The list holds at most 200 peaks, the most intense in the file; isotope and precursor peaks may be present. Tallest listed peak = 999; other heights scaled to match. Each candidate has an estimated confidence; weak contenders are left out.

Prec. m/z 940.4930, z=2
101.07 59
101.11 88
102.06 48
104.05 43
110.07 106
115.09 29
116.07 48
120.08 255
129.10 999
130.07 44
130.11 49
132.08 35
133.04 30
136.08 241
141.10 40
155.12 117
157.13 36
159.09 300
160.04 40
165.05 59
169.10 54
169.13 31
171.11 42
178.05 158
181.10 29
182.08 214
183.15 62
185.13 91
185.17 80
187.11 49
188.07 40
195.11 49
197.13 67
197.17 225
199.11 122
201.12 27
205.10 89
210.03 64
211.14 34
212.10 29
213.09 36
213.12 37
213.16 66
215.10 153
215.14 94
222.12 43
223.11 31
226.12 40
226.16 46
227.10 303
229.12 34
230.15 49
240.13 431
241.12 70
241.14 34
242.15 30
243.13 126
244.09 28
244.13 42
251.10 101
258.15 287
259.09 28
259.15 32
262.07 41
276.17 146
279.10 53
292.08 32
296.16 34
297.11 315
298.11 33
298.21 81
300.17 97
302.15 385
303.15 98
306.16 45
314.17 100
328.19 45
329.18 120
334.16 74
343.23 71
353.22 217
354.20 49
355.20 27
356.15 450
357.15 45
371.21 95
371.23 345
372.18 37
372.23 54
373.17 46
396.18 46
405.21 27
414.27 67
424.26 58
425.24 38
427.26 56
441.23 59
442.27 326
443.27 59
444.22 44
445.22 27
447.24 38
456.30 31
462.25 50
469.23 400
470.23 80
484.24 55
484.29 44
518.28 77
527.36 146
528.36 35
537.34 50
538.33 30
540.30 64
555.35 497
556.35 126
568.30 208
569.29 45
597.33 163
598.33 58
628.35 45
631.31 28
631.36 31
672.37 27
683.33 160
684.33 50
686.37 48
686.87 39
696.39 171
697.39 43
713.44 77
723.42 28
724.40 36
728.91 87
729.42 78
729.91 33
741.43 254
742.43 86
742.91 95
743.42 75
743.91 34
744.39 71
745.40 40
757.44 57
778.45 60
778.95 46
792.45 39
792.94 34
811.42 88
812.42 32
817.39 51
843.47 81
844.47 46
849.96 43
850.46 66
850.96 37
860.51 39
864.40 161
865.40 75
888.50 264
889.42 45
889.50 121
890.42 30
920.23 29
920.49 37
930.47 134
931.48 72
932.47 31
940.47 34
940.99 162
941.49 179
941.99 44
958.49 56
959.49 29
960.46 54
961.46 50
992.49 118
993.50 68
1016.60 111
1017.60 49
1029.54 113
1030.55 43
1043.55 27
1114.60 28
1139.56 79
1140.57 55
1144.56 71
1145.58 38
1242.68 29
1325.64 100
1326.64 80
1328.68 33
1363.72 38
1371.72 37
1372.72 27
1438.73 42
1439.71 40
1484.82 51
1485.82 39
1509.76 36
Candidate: KEIALWFKPEELVDY
P(correct): 90%
Other contenders: nothing close
Modifications: none; Monoisotopic mass: 1878.9768 Da; Precursor mass error: -2.8 ppm; Explained intensity: 52%; Bond coverage: 12 of 14; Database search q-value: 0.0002; Neutral mass: 1878.971 Da; Residues whose order the peaks leave open: K1-E2, P9-E10
Fragment ions: a1 at 101.11 | Imm-E at 102.06 | Imm-F at 120.08 | Imm-Y at 136.08 | Imm-W at 159.09 | y1 at 182.08 | a2 at 230.15 | b2-H2O at 240.13 | b2-NH3 at 241.12 | b2-H2O M+1 at 241.14 | b2 at 258.15 | b2 M+1 at 259.15 | y2-H2O at 279.10 | int. EIA-H2O at 296.16 | y2 at 297.11 | y2 M+1 at 298.11 | int. IAL at 298.21 | int. EIA at 314.17 | int. LVD at 328.19 | a3 at 343.23 | b3-H2O at 353.22 | b3-NH3 at 354.20 | int. KPE at 355.20 | int. PEE at 356.15 | int. PEE M+1 at 357.15 | int. ALW at 371.21 | b3 at 371.23 | int. EEL at 372.18 | b3 M+1 at 372.23 | y3 at 396.18 | a4 at 414.27 | b4-H2O at 424.26 | b4-NH3 at 425.24 | int. EIAL at 427.26 | b4 at 442.27 | b4 M+1 at 443.27 | int. LWF at 447.24 | int. WFK at 462.25 | int. PEEL at 469.23 | int. PEEL M+1 at 470.23 | int. KPEE at 484.24 | int. ALWF at 518.28 | a5 at 527.36 | a5 M+1 at 528.36 | b5-H2O at 537.34 | b5-NH3 at 538.33 | b5 at 555.35 | b5 M+1 at 556.35 | int. PEELV at 568.30 | int. PEELVD at 683.33 | int. PEELVD M+1 at 684.33 | b11^2 at 686.37 | b11^2 M+1 at 686.87 | b6-H2O at 723.42 | b6-NH3 at 724.40 | b6 at 741.43 | b6 M+1 at 742.43 | b12^2 at 742.91 | b12^2 M+1 at 743.42 | b12^2 M+2 at 743.91 | b13^2 at 792.45 | b14^2 at 849.96 | b14^2 M+1 at 850.46 | b14^2 M+2 at 850.96 | a7 at 860.51 | y7 at 864.40 | y7 M+1 at 865.40 | b7 at 888.50 | b7 M+1 at 889.50 | y8 at 992.49 | y8 M+1 at 993.50 | b8 at 1016.60 | b8 M+1 at 1017.60 | y9 at 1139.56 | y9 M+1 at 1140.57 | b10 at 1242.68 | y10 at 1325.64 | y10 M+1 at 1326.64 | b11 at 1371.72 | b11 M+1 at 1372.72 | y11 at 1438.73 | b12 at 1484.82 | b12 M+1 at 1485.82 | y12 at 1509.76

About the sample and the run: Taxonomy: Macrostomum lignano. Recorded for this sample: strain: DV1; material: tail tissue; extract: deglycosylated. Proteolytic enzyme: Lys-N. Spectra from Q Exactive, fragmentation method HCD.